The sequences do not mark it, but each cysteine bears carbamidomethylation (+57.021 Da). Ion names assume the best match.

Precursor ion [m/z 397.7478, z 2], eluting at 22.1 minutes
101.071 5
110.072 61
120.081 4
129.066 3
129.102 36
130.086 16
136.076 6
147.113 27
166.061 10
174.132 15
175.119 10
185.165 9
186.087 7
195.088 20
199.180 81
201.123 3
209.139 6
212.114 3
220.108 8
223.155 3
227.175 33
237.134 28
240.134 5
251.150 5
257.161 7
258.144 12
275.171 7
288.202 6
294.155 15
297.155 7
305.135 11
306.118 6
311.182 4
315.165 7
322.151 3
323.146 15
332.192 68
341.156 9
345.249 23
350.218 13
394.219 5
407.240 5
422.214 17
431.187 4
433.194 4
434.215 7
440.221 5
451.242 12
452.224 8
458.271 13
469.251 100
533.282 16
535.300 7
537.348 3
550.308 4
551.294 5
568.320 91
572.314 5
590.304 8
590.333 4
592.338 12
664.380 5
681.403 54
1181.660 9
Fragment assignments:
147.11  y1 +K
275.17  y2 +Q
332.19  y3 +G
469.25  y4 +H
568.32  y5 +V
681.40  y6 +L
227.18  b2 +LL
129.10  y1-H2O
130.09  y1-NH3
257.16  y2-H2O
258.14  y2-NH3
315.17  y3-NH3
451.24  y4-H2O
452.22  y4-NH3
551.29  y5-NH3
664.38  y6-NH3
199.18  a2
186.09  internal-GQ
195.09  internal-HG
209.14  internal-VH-CO
237.13  internal-VH
294.16  internal-VHG
323.15  internal-HGQ
350.22  internal-LVH
407.24  internal-LVHG
422.21  internal-VHGQ
101.07  Q immonium
110.07  H immonium
Proposed sequence: LLVHGQK - 99%
PTMs: none | Chemical formula: C36H63N11O9 | Calculated mass: 793.4810 Da | Matched intensity: 75% | From protein: Obscurin (Obscn, A2AAJ9) | Location: 3430-3436 | Organism: Mus musculus

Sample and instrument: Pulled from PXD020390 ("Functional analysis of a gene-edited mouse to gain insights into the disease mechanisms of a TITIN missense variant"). The sample was sourced from Mus musculus. The study characterises a CRISPR-edited mouse carrying the titin A178D missense variant, which is linked to non-compaction and dilated cardiomyopathy, to find the disease mechanism. Unsupervised proteomics compared hearts from wild-type and homozygous A178D littermates, with the myofilament and cytoplasmic protein fractions analysed separately. Sample conditions: material: heart. Protein digestion was performed with trypsin. Tandem mass spectra were obtained on Q Exactive.